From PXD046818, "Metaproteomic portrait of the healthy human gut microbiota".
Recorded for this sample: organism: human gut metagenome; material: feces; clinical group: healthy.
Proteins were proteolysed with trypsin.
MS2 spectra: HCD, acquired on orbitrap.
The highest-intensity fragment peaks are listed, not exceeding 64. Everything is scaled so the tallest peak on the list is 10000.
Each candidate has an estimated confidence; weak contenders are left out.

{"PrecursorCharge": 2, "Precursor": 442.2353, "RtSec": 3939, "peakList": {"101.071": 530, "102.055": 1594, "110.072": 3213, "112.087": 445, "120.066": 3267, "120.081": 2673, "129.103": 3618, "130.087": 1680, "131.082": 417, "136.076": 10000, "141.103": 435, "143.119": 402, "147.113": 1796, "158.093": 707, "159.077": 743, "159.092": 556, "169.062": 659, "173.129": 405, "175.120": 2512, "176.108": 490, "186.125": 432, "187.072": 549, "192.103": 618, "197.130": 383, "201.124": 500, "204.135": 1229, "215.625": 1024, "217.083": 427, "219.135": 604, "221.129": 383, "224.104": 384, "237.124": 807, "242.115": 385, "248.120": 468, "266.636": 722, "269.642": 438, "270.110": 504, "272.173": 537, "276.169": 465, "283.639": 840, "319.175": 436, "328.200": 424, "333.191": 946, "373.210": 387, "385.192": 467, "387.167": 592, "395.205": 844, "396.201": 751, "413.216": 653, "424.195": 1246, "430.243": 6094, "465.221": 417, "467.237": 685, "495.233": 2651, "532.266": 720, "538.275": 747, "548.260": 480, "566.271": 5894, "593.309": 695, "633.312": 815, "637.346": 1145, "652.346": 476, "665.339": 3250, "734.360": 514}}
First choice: TGGAHAAVVT (0.99)
Modifications: none
Chemical formula: C37H62N12O13
Mass error: +0.1 ppm
Explained intensity: 36%
Measured neutral mass: 882.456 Da
Specificity: one end was not made by the enzyme
Peak assignments: {"102.055": "y1-H2O", "110.072": "immonium H", "120.066": "y1", "131.082": "a2", "159.077": "b2", "201.124": "y2-H2O", "219.135": "y2", "248.120": "b6^2", "283.639": "b7^2", "396.201": "a5", "424.195": "b5", "467.237": "a6", "495.233": "b6", "538.275": "a7", "548.260": "b7-H2O", "566.271": "b7", "637.346": "a8", "665.339": "b8"}